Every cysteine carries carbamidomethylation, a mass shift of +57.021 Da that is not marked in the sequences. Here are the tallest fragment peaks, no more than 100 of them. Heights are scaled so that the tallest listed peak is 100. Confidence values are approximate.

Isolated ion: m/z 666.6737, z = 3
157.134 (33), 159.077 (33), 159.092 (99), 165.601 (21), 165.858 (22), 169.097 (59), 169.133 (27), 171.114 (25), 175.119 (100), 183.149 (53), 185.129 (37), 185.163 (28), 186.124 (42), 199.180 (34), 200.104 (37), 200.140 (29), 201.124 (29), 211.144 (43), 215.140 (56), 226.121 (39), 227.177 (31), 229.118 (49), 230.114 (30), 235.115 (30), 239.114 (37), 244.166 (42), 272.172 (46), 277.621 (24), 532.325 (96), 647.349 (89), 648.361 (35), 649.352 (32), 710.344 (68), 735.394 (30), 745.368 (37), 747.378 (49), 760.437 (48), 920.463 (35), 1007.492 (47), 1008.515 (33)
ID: FAPHWAPALSCLDFLPR [99%]
Formula: C95H136N24O22S | Theoretical neutral mass: 1996.9982 Da | Precursor mass error: +0.5 ppm | Intensity explained: 36% | Cleavages seen: 8 of 16 | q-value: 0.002 | Protein match: DUF1653 domain-containing protein (Rmet_5830, Q1LAY7) | Residues: 179-195 | Protein's organism: Cupriavidus metallidurans | Neutral mass: 1996.999 Da | Order not fixed by the main ion series: F1-A6, P7-L9, F14-L15
Matched peaks: 175.119 [y1], 159.092 [Imm-W], 532.325 [y4], 647.349 [y5], 710.344 [b6], 760.437 [y6], 1007.492 [y8], 272.172 [y2], 920.463 [y7]

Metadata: Source species: Cupriavidus metallidurans CH34. Experimental condition: medium: Tris-buffered mineral salt medium with sodium gluconate. Proteins were proteolysed with trypsin. Tandem mass spectra were obtained on Orbitrap Exploris 480 by means of HCD fragmentation.